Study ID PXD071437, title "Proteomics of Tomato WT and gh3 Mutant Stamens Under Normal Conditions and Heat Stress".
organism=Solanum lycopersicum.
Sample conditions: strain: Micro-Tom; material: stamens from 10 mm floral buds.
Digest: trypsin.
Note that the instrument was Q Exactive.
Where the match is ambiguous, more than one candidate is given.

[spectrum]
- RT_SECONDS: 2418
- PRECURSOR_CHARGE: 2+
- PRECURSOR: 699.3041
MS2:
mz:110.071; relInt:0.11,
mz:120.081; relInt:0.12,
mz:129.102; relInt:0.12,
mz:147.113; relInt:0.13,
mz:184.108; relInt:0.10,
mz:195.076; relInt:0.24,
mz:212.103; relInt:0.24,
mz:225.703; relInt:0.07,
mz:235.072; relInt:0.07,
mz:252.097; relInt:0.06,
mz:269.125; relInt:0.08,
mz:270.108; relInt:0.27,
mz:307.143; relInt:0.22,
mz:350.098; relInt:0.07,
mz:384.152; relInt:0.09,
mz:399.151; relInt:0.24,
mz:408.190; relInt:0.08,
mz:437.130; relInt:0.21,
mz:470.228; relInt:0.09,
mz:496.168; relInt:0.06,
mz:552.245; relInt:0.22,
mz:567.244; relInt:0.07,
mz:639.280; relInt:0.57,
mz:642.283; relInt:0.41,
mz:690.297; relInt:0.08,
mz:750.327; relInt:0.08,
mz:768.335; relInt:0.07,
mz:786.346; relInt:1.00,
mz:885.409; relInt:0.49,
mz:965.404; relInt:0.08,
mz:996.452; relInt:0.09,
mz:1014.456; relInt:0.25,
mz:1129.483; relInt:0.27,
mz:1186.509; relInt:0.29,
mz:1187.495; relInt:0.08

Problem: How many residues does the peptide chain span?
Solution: 13 amino acid residues.

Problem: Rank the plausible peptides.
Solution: NPGDEVFSGSTC(+57.02)K
Confidence: 99%

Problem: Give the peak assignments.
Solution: 786.346 -> y7, 639.280 -> y6, 885.409 -> y8, 642.283 -> y12++, 1186.509 -> y11, 270.108 -> int PGD, 1129.483 -> y10, 1014.456 -> y9, 212.103 -> b2, 195.076 -> b2-NH3, 399.151 -> int PGDE, 552.245 -> y5, 307.143 -> y2, 147.113 -> y1, 120.081 -> imm(F), 129.102 -> y1-H2O, 184.108 -> a2, 996.452 -> y9-H2O, 384.152 -> b4, 269.125 -> b3, 690.297 -> prec-H2O++, 408.190 -> y3, 768.335 -> y7-H2O, 496.168 -> b5-NH3, 252.097 -> b3-NH3